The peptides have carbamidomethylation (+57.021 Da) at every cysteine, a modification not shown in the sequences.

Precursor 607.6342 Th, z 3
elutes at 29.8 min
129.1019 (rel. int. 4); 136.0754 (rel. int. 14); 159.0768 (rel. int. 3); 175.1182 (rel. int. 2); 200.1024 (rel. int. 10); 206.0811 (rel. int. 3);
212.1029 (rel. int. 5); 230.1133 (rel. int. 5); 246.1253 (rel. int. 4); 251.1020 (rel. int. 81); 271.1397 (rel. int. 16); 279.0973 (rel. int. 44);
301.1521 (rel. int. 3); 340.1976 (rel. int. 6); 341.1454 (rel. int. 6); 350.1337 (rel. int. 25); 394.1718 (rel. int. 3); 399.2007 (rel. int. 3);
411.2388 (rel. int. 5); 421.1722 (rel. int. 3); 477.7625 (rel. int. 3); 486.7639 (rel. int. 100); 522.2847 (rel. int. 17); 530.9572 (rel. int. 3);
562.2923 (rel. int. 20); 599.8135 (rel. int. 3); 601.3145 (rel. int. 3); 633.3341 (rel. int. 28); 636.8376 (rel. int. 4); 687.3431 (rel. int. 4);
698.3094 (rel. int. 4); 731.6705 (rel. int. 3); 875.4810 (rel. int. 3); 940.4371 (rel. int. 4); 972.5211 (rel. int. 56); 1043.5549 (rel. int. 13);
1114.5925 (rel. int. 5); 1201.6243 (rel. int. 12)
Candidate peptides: {"DYAAQASAAPK[+114.0429]AGTATGR": "very high, 99%"}
Mods: a diglycine remnant of ubiquitin on K11 | Molecular formula: C75H121N25O28 | Calculated monoisotopic mass: 1819.8813 Da | Backbone bonds with an ion: 12 of 17 | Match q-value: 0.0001 | Measured neutral mass: 1819.881 Da
What each peak is: 136.0754 [immonium Y], 159.0768 [internal AS], 175.1182 [y1], 200.1024 [internal AQ], 212.1029 [internal ASA-H2O], 230.1133 [internal ASA], 251.1020 [a2], 271.1397 [internal AAQ], 279.0973 [b2], 301.1521 [internal ASAA], 340.1976 [internal PK[+114.0429]], 350.1337 [b3], 421.1722 [b4], 477.7625 [y9-H2O++], 486.7639 [y9++], 522.2847 [y10++], 562.2923 [y6], 601.3145 [y12++], 633.3341 [y7], 636.8376 [y13++], 875.4810 [y8], 972.5211 [y9], 1043.5549 [y10], 1114.5925 [y11], 1201.6243 [y12]

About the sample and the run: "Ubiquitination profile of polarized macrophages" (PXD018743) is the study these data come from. Species sampled: Mus musculus. Experimental condition: material: macrophages; treatment: lipopolysaccharide; extract: K-ε-GG ubiquitin remnant peptide enrichment. Peptides were produced with trypsin as the protease. Which instrument and fragmentation? Q Exactive and HCD.